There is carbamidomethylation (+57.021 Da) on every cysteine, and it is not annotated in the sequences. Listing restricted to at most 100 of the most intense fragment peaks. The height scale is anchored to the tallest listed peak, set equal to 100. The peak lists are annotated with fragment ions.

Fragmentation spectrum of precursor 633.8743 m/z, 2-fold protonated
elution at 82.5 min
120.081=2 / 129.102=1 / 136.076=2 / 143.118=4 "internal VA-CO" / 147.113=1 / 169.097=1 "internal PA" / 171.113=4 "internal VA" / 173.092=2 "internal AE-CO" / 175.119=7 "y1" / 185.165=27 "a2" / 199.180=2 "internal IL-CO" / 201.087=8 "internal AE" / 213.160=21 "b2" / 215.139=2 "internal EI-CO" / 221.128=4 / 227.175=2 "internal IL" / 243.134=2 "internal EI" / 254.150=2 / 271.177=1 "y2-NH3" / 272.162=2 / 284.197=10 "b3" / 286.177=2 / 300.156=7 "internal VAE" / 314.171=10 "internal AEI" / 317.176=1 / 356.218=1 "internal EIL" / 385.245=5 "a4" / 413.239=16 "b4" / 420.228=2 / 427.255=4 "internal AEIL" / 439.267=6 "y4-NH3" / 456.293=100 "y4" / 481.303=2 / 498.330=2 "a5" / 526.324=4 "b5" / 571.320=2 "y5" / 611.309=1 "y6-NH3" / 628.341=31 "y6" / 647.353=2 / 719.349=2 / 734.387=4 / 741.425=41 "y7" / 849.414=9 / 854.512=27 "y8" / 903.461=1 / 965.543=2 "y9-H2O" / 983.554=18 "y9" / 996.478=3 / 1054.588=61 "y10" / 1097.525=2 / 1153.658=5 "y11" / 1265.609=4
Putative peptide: IVAEILGDPALR (99%)
Chemical formula: C57H99N15O17 | Theoretical neutral mass: 1265.7343 Da | Precursor error: -0.2 ppm | Share of listed intensity explained: 90% | Bonds covered: 9 of 11 | Protein match: Aspartate aminotransferase (g.38566, A0A1B6EUV7) | Neutral mass: 1265.734 Da | Residues whose order the peaks leave open: P9-L11

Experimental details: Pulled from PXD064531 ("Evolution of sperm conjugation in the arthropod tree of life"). Sample details: organism: Cuerna striata; material: spermatostyles (pooled from several males); extract: SDS-PAGE gel slice, in-gel tryptic digest; fraction: gel slice 2. Digestion: trypsin. Instrument for these spectra: Orbitrap Fusion Lumos.